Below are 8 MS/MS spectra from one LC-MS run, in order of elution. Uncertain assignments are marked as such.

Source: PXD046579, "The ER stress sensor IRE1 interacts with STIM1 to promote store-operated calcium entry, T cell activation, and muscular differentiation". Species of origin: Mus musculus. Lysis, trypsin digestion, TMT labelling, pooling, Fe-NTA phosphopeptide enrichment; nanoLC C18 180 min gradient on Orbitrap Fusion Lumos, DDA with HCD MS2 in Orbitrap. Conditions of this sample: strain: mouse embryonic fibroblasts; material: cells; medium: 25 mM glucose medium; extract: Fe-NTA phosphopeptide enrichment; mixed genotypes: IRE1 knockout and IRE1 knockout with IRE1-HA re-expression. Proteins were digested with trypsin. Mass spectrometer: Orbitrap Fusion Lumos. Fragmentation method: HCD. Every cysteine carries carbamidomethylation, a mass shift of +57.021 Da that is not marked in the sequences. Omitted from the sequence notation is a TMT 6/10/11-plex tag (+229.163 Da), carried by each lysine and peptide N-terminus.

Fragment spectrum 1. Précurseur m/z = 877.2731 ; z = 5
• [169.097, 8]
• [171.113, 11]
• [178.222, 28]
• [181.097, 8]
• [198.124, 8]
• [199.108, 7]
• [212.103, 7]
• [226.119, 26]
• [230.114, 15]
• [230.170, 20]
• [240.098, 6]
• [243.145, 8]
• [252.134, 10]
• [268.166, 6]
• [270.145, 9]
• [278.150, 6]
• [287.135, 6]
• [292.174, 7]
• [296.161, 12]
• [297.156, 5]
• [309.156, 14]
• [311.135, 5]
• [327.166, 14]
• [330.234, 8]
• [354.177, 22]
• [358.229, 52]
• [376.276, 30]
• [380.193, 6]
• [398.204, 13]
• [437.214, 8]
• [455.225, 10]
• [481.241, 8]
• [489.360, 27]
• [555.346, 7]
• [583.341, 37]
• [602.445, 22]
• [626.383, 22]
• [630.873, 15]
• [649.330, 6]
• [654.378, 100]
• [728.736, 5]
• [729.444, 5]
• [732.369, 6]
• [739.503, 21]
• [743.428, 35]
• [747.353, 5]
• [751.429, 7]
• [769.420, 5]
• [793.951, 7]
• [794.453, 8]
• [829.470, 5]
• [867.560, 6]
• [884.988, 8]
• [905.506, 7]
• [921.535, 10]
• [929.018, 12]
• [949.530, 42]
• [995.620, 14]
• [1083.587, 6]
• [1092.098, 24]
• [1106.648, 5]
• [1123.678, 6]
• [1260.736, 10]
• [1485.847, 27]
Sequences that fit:
#1 QPQAPPTPQQTPATQTQGLPTQAQATPQHQQQHLLK - 99%
Mods: only the fixed ones; Monoisotopic mass: 4381.3297 Da; Intensity explained: 89%; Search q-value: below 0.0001
Peak annotations: b4 at 654.378 | b1 at 358.229 | b7 at 949.530 | b3 at 583.341 | y10++ at 743.428 | y1 at 376.276 | y10 at 1485.847 | y2 at 489.360 | int PQ at 226.119 | y17++ at 1092.098 | y3 at 602.445 | a4 at 626.383 | int PQQ at 354.177 | y4 at 739.503 | whole tag at 230.170 | int QT at 230.114 | y8++ at 630.873 | y6 at 995.620 | int TPQ at 327.166 | int TPQ-H2O at 309.156 | int QTPA at 398.204 | int PPT at 296.161 | y14++ at 929.018 | int GL at 171.113 | a7 at 921.535 | y8 at 1260.736 | int TPQQ at 455.225 | int TPA-H2O at 252.134 | int TPA at 270.145 | y11++ isotope at 794.453 | int AP at 169.097 | y13-NH3++ at 884.988 | int PQ-CO at 198.124 | a1 at 330.234 | int PT-H2O at 181.097 | y11++ at 793.951 | a3 at 555.346 | int PT at 199.108 | int QT-H2O at 212.103 | b5 at 751.429 | y7 at 1123.678 | int TQG at 287.135 | y17-NH3++ at 1083.587 | int GLP at 268.166 | int PPT-H2O at 278.150 | y5 at 867.560 | int PPTPQQ at 649.330 | y12++ at 829.470 | int PQA at 297.156 | int PQHQQQ at 747.353 | y7-NH3 at 1106.648

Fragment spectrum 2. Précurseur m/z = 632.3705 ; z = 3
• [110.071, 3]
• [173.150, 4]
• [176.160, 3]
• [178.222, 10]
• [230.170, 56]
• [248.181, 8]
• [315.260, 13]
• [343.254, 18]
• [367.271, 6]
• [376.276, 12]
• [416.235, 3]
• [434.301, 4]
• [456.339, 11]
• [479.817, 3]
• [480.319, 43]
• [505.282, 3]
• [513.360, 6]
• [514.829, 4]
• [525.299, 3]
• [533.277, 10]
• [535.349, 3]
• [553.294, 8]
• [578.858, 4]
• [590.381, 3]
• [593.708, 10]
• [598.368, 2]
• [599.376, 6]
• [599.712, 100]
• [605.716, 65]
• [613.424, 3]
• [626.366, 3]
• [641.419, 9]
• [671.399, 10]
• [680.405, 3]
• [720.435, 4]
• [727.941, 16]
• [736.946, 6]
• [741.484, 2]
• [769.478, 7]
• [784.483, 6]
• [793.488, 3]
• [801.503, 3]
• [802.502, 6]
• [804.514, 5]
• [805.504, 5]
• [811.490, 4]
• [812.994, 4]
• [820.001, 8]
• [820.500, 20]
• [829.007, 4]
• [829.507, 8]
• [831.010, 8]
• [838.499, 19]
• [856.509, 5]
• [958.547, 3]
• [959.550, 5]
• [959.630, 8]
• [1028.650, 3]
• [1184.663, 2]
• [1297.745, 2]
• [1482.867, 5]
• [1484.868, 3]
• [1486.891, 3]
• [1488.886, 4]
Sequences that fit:
#1 ILGQQS[+79.9663]PEKK - 99%
Mods: phosphorylation on S6; Monoisotopic mass: 1894.0897 Da; Intensity explained: 56%; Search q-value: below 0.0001
Peak annotations: precursor-H3PO4+++ at 599.712 | whole tag at 230.170 | y4++ at 480.319 | b6-H3PO4 at 838.499 | b1 at 343.254 | y9-H3PO4++ at 727.941 | a1 at 315.260 | y1 at 376.276 | b2 at 456.339 | y8-H3PO4++ at 671.399 | b4 at 641.419 | y4 at 959.630 | b5 at 769.478 | y2++ at 367.271 | b3 at 513.360 | y5-H3PO4++ at 514.829 | y6-H3PO4++ at 578.858 | a4 at 613.424 | precursor-H2O+++ at 626.366 | y5-H3PO4 at 1028.650 | a5 at 741.484

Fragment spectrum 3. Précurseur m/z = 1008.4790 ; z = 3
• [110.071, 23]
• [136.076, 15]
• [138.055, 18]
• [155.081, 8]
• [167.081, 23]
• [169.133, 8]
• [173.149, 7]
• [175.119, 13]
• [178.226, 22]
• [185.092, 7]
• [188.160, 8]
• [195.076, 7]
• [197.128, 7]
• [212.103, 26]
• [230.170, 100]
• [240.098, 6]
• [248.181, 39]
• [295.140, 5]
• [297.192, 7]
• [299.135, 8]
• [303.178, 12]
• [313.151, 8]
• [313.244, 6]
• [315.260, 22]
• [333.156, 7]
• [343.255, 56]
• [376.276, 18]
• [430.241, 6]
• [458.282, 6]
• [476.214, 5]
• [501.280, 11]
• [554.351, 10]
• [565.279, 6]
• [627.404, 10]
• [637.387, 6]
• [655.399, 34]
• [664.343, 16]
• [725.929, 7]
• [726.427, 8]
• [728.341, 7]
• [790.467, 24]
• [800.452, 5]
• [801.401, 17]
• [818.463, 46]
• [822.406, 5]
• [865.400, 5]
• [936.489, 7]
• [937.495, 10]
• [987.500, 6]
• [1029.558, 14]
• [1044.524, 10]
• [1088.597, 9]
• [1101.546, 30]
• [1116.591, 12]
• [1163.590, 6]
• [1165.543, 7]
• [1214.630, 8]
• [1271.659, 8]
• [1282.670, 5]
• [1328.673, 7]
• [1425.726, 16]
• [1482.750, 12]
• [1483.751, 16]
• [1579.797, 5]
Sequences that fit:
#1 LPNTYPNSPS[+79.9663]PGPGGLGGSVHYATM[+15.9949]AR - 85%
Mods: phosphorylation on S10 and oxidation on M25; Monoisotopic mass: 3022.4211 Da; Intensity explained: 72%; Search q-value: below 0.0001
Peak annotations: whole tag at 230.170 | b1 at 343.255 | b5 at 818.463 | b4 at 655.399 | y11-CH4SO at 1101.546 | int GPG at 212.103 | a5 at 790.467 | imm. H at 110.071 | a1 at 315.260 | y7-CH4SO at 801.401 | y6-CH4SO at 664.343 | y16-CH4SO isotope at 1483.751 | y15-CH4SO at 1425.726 | imm. Y at 136.076 | b7 at 1029.558 | y1 at 175.119 | b8 at 1116.591 | y16-CH4SO at 1482.750 | y5-CH4SO at 501.280 | y10-CH4SO at 1044.524 | a4 at 627.404 | b3 at 554.351 | a8 at 1088.597 | y13-CH4SO at 1271.659 | y12-CH4SO at 1214.630 | int PNS at 299.135 | int PNT at 313.151 | y11 at 1165.543 | y6 at 728.341 | y14-CH4SO at 1328.673 | b4-H2O at 637.387 | y9-CH4SO at 987.500 | y5 at 565.279 | y4-CH4SO at 430.241 | b5-H2O at 800.452 | b10-H3PO4 at 1282.670 | y17++ at 822.406 | int PNTY at 476.214 | int PNT-H2O at 295.140 | y7 at 865.400 | y17-CH4SO at 1579.797

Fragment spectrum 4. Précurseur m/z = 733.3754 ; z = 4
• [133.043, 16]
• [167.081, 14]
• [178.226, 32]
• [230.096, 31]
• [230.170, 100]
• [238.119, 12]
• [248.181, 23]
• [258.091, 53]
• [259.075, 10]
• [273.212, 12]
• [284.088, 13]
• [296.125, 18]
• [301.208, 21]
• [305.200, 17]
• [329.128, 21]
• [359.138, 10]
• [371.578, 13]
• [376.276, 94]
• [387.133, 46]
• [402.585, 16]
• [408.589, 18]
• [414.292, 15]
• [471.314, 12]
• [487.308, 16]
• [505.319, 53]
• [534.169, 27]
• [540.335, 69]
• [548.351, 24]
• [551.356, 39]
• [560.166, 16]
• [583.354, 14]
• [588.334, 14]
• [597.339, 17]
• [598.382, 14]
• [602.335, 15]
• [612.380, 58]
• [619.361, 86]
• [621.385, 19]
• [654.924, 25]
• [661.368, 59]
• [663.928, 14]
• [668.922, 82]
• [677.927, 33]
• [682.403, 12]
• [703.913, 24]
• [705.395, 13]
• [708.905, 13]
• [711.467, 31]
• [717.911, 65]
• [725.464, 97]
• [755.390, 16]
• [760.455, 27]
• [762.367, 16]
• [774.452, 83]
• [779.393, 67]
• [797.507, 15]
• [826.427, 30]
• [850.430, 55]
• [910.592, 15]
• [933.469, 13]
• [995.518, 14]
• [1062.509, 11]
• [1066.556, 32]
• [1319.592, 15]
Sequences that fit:
#1 ALGS[+79.9663]PTKQLLPCEM[+15.9949]ACNEK - 98%
Mods: phosphorylation on S4 and oxidation on M14; Monoisotopic mass: 2929.4721 Da; Intensity explained: 70%
Peak annotations: whole tag at 230.170 | b10-H3PO4++ at 725.464 | y1 at 376.276 | y3 at 619.361 | b10++ at 774.452 | b9-H3PO4++ at 668.922 | b4-H3PO4 at 540.335 | y4 at 779.393 | b9++ at 717.911 | b8++ at 661.368 | b8-H3PO4++ at 612.380 | y5 at 850.430 | int PC at 258.091 | y2 at 505.319 | int PCE at 387.133 | int PC-CO at 230.096 | int PCEM[+15.9949] at 534.169 | b7-H3PO4++ at 548.351 | b1 at 301.208 | b7++ at 597.339 | y2-H2O at 487.308 | y4-NH3 at 762.367 | imm. C(cam) at 133.043 | y3-NH3 at 602.335 | int PTKQLL at 910.592 | b2 at 414.292 | int PTKQL at 797.507 | y9-CH4SO at 1319.592 | b7-H2O++ at 588.334 | b9-H2O++ at 708.905 | y6-CH4SO at 933.469 | a1 at 273.212 | b3 at 471.314 | y7-CH4SO at 1062.509

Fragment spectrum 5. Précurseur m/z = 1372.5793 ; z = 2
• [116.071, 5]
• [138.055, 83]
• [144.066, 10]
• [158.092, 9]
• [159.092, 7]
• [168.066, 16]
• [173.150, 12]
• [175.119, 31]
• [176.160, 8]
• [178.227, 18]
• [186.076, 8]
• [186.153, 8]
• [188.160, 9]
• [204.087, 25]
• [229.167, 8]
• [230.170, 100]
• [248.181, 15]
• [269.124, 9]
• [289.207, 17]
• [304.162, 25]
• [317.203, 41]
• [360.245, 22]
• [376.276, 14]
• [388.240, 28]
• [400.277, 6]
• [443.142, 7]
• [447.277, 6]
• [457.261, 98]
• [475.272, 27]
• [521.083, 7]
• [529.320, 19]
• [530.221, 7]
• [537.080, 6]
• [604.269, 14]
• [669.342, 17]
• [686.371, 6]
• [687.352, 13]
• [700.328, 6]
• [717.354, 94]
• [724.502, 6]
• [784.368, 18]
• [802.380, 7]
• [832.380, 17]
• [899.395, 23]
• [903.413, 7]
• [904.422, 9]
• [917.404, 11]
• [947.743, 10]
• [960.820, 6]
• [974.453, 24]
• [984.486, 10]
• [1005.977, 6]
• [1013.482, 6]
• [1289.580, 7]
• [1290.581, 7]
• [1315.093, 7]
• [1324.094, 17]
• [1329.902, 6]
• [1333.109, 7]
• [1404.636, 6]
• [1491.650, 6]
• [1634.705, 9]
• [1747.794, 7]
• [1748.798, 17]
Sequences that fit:
#1 SAS[+79.9663]PDDDLGSSNWEAADLGNEER - 40%
#2 SASPDDDLGS[+79.9663]SNWEAADLGNEER - 40%
#3 SASPDDDLGSS[+79.9663]NWEAADLGNEER - 20%
Peak annotations, taking the likeliest candidate: whole tag at 230.170 | b3-H3PO4 at 457.261 | y6 at 717.354 | b1 at 317.203 | y1 at 175.119 | b2 at 388.240 | y2 at 304.162 | y9 at 974.453 | b7-H3PO4 at 899.395 | a2 at 360.245 | b6-H3PO4 at 784.368 | a1 at 289.207 | b5-H3PO4 at 669.342 | y7 at 832.380 | y5 at 604.269 | y1-NH3 at 158.092 | y15 at 1634.705 | y8 at 903.413 | imm. W at 159.092 | int PDDD at 443.142 | y11 isotope at 1290.581 | y16 at 1747.794 | y11 at 1289.580 | y4-NH3 at 530.221 | y6-NH3 at 700.328

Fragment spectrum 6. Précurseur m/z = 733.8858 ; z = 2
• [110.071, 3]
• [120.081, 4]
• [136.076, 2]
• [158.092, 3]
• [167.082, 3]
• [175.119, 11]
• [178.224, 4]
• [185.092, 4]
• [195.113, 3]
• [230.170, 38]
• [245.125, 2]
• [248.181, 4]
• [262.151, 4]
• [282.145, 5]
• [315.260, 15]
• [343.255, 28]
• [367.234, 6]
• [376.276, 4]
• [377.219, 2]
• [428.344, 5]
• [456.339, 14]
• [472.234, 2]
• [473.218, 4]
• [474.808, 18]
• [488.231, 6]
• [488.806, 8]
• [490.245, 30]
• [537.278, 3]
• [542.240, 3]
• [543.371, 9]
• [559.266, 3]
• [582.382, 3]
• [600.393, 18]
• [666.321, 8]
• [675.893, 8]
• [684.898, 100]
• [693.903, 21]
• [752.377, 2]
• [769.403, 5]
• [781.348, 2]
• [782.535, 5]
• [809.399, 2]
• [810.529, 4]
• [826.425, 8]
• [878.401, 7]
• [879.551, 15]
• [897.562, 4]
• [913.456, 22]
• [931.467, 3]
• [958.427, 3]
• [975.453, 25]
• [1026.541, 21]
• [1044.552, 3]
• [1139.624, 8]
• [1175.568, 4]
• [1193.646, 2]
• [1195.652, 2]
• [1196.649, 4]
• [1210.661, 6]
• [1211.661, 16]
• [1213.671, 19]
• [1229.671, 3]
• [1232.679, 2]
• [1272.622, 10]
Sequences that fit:
#1 LISGPLS[+79.9663]PMSR - 99%
Mods: phosphorylation on S7; Monoisotopic mass: 1465.7567 Da; Intensity explained: 60%; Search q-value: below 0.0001
Peak annotations: precursor-H3PO4++ at 684.898 | whole tag at 230.170 | y4 at 490.245 | b1 at 343.255 | y9-H3PO4 at 913.456 | y10-H3PO4 at 1026.541 | b4 at 600.393 | b7-H3PO4 at 879.551 | a1 at 315.260 | b2 at 456.339 | y1 at 175.119 | b3 at 543.371 | y8-H3PO4 at 826.425 | a6 at 782.535 | y7-H3PO4 at 769.403 | a2 at 428.344 | b6 at 810.529 | y2 at 262.151 | y4-NH3 at 473.218 | y5-H3PO4 at 559.266 | b4-H2O at 582.382 | y1-NH3 at 158.092 | y2-NH3 at 245.125 | y4-H2O at 472.234

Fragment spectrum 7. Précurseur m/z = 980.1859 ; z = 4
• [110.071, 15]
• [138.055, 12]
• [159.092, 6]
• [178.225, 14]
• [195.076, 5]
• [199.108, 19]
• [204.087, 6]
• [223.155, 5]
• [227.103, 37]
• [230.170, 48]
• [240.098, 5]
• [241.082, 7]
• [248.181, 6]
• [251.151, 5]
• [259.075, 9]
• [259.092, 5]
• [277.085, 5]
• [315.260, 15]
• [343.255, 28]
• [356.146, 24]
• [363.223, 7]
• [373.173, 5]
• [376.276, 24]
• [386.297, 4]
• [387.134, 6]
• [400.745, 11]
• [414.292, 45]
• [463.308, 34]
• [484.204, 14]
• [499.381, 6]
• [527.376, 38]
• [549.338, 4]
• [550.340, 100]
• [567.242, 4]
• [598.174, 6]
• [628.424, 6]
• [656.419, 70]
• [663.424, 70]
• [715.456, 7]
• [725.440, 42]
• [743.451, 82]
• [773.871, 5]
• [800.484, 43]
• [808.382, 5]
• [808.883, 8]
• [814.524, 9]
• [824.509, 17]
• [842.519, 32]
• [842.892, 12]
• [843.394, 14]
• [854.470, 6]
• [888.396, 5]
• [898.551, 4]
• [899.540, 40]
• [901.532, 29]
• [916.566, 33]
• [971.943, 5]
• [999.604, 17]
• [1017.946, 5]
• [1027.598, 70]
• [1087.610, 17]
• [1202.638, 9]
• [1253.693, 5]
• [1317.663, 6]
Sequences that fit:
#1 IALESVGQPEEQM[+15.9949]ESGNCS[+79.9663]GGDDDWTHLSSK - 95%
Mods: oxidation on M13 and phosphorylation on S19; Monoisotopic mass: 3916.7174 Da; Intensity explained: 87%
Peak annotations: y3 at 550.340 | b5 at 743.451 | y4 at 663.424 | b4 at 656.419 | b8 at 1027.598 | whole tag at 230.170 | b2 at 414.292 | y5 at 800.484 | b5-H2O at 725.440 | b7 at 899.540 | b3 at 527.376 | int PE at 227.103 | y2 at 463.308 | b6 at 842.519 | y6 at 901.532 | b1 at 343.255 | int PEE at 356.146 | y1 at 376.276 | int PE-CO at 199.108 | b6-H2O at 824.509 | y7 at 1087.610 | a8 at 999.604 | imm. H at 110.071 | a1 at 315.260 | int QPEE at 484.204 | y5++ at 400.745 | a6 at 814.524 | int M[+15.9949]E-H2O at 259.075 | y8 at 1202.638 | y13-H3PO4++ isotope at 808.883 | a5 at 715.456 | int EE-H2O at 241.082 | imm. W at 159.092 | a4 at 628.424 | a3 at 499.381 | y9 at 1317.663 | int M[+15.9949]E at 277.085 | y12++ at 773.871 | b10 at 1253.693 | y14-H3PO4++ at 888.396 | y13-H3PO4++ at 808.382 | int HL at 251.151 | int ESVG at 373.173 | int EE at 259.092 | y2-H2O++ at 223.155 | a2 at 386.297

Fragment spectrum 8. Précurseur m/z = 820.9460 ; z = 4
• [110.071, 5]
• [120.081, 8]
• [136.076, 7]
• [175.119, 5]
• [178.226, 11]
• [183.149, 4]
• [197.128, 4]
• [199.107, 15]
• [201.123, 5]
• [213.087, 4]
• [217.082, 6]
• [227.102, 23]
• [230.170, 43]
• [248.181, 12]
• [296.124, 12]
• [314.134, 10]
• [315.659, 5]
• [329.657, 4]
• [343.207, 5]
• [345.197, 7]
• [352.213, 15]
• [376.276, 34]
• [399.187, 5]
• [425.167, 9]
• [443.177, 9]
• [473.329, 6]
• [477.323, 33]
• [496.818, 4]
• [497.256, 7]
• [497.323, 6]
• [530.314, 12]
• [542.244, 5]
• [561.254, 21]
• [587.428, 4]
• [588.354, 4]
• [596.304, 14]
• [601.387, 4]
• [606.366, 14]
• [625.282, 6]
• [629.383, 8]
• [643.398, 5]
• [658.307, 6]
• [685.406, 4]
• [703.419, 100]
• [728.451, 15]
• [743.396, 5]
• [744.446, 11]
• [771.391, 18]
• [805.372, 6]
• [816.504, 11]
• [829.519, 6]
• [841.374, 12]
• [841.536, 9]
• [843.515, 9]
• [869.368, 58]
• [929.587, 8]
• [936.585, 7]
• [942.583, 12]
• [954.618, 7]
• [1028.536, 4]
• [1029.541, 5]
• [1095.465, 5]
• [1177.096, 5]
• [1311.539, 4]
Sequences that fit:
#1 DM[+15.9949]S[+79.9663]PLPESEVTLGKDVVILPETK - 99%
Mods: oxidation on M2 and phosphorylation on S3; Monoisotopic mass: 3279.7533 Da; Intensity explained: 70%; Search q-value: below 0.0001
Peak annotations: y4 at 703.419 | b5 at 869.368 | whole tag at 230.170 | y1 at 376.276 | y2 at 477.323 | int PE at 227.102 | b3-H3PO4 at 561.254 | b5-H3PO4 at 771.391 | int PE-CO at 199.107 | y4++ at 352.213 | y3 at 606.366 | int GKD at 530.314 | int PES-H2O at 296.124 | a5 at 841.374 | y5 at 816.504 | int PES at 314.134 | int PESE at 443.177 | y6 at 929.587 | int GKDV at 629.383 | b1 at 345.197 | int ES at 217.082 | b5-CH4SO at 805.372 | b4-H3PO4 at 658.307 | b7 at 1095.465 | int LGKD at 643.398 | int PESEV at 542.244 | int VT at 201.123 | y4-H2O++ at 343.207 | y3-H2O at 588.354 | y4-H2O at 685.406 | b9 at 1311.539 | b15-H3PO4++ at 1028.536